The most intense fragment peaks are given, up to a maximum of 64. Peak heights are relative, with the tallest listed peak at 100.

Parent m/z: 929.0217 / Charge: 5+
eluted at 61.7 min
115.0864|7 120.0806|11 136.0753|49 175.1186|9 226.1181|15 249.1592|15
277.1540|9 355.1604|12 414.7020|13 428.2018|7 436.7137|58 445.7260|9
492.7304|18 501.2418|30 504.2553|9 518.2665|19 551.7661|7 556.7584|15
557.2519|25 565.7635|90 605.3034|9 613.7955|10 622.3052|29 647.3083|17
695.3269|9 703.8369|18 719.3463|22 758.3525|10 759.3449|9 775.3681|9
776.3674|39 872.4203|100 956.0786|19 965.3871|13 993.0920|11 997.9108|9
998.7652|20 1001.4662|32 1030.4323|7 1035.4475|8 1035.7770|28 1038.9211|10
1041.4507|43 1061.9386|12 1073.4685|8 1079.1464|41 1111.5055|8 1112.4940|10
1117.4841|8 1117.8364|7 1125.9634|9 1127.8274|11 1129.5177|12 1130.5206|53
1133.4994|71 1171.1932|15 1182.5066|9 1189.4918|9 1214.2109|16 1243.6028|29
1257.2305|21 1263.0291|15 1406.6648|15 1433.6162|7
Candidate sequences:
- RPSYTNGPQEIYIQQGNGIFGMIFPGC[Carbamidomethyl]PSTYQEPQESQQR, carrying a calcium ion in place of two protons (+37.947 Da) at an undetermined site 0.40
Assignments: 120.0806 immonium F, 136.0753 immonium Y, 175.1186 y1, 226.1181 int(PQ), 249.1592 int(IY-CO), 277.1540 int(IY), 355.1604 int(PQE), 436.7137 y7^2+, 492.7304 b9-NH3^2+, 501.2418 b9^2+, 504.2553 b4, 518.2665 y4, 556.7584 b10-H2O^2+, 557.2519 b10-NH3^2+, 565.7635 b10^2+, 605.3034 b5, 613.7955 b11-NH3^2+, 622.3052 b11^2+, 647.3083 y5, 695.3269 b12-NH3^2+, 703.8369 b12^2+, 719.3463 b6, 758.3525 b7-H2O, 759.3449 b7-NH3, 775.3681 y6, 776.3674 b7, 872.4203 y7, 965.3871 y16^2+, 1038.9211 y17^2+, 1130.5206 b10, 1189.4918 y20^2+, 1243.6028 b11, 1263.0291 y21^2+, 1406.6648 b12, 1433.6162 y25^2+

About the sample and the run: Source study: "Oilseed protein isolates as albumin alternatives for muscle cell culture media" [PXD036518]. Experimental condition: organism: Glycine max; material: soybean protein isolate; extract: alkaline extraction, acid precipitation, soluble at pH 7.2, ultrafiltration 3 kDa. Digest: trypsin. MS instrument: Orbitrap Exploris 480 | fragmentation: HCD.